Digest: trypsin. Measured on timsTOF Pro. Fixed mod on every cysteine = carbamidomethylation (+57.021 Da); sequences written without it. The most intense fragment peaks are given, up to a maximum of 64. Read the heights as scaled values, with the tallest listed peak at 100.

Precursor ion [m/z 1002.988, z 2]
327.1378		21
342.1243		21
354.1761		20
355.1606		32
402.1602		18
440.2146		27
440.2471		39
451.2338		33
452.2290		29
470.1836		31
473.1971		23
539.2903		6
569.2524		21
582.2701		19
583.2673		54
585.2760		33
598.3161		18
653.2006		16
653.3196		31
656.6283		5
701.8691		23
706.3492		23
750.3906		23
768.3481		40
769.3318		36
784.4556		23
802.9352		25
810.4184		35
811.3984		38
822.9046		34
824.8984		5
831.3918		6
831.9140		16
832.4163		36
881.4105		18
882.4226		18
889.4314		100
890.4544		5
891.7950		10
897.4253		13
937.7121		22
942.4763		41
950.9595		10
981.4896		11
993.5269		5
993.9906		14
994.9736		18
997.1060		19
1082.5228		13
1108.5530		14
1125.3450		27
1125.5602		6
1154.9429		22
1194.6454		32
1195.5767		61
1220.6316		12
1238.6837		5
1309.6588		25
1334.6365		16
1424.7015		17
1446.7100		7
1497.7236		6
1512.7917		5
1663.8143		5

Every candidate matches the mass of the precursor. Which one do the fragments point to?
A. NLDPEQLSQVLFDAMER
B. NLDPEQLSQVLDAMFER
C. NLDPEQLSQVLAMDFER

B, which is NLDPEQLSQVLDAMFER. Matched fragment ions of the b and y series: 9 for A, 12 for B and 10 for C.

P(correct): 99%
Peak identities: {"355.1606": "internal PEQ", "440.2146": "b4+", "451.2338": "y3+", "569.2524": "b5+", "582.2701": "y4+", "653.3196": "y5+", "768.3481": "y6+", "822.9046": "y14-H2O++", "831.9140": "y14++", "881.4105": "y7+", "889.4314": "y15++", "897.4253": "b8+", "993.9906": "parent-H2O++", "1108.5530": "y9+", "1195.5767": "y10+", "1220.6316": "b11-NH3+", "1334.6365": "b12-H2O+"}